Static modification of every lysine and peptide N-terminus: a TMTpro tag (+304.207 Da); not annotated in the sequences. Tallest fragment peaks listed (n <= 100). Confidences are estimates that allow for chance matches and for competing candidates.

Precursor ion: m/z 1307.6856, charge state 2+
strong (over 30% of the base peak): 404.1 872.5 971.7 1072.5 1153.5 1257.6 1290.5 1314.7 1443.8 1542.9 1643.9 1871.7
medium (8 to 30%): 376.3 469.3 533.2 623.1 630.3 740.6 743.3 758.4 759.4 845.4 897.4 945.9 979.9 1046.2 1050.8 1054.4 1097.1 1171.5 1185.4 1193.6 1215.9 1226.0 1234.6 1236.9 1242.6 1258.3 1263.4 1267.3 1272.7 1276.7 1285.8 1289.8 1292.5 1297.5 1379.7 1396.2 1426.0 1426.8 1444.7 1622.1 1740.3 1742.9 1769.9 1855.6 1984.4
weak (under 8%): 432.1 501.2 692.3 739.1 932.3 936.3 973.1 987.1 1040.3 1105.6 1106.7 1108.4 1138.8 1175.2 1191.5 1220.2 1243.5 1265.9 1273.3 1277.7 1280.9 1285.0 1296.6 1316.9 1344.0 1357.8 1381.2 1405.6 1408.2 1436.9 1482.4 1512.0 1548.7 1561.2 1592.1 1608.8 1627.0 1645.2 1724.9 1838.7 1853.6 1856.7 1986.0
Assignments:
mz,ion
432.1,y4
533.2,y5 +T
758.4,y7 +PQ
845.4,y8 +S
932.3,y9 +S
1257.6,y12 +PNN
1314.7,y13 +G
1443.8,y14 +E
1542.9,y15 +V
1643.9,y16 +T
1742.9,y17 +V
1871.7,y18 +E
404.1,b1 +V
501.2,b2 +P
630.3,b3 +E
743.3,b4 +I
872.5,b5 +E
971.7,b6 +V
1072.5,b7 +T
1171.5,b8 +V
1357.8,b10 +EG
1769.9,b14
1296.6,y13-18
1297.5,y13-17
1724.9,y17-18
1097.1,y21-18^2
1153.5,b8-18
1436.9,b11-18
376.3,a1
1272.7,a9
1444.7,y14+i
Match: VPEIEVTVEGPNNSSPQTSAVR, probability 99%
Formula: C105[13C]7H185N29[15N]2O40
Calculated monoisotopic mass: 2613.3571 Da
Precursor mass error: -0.2 ppm
Share of listed intensity explained: 56%
Bond coverage: 15 of 21
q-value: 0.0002
Order taken from the database: P11-N13, P16-Q17, S19-R22

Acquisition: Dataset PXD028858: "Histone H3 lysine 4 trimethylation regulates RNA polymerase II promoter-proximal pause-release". The sample was prepared from Mus musculus. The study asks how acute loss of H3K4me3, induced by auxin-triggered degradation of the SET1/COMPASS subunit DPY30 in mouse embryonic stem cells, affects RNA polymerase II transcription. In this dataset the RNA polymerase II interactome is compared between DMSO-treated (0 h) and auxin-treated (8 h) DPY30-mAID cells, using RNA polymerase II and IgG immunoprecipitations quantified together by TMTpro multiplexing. Conditions of this sample: strain: E14 embryonic stem cells, DPY30-mAID; material: cells; extract: immunoprecipitate; mixed conditions: vehicle (DMSO) 0 h and auxin 8 h; anti-RNA polymerase II and IgG control pull-downs. The digesting enzyme was trypsin. Mass spectrometer Orbitrap Fusion Lumos, fragmentation CID. Fragments were measured at unit resolution, so match them within 0.5 m/z.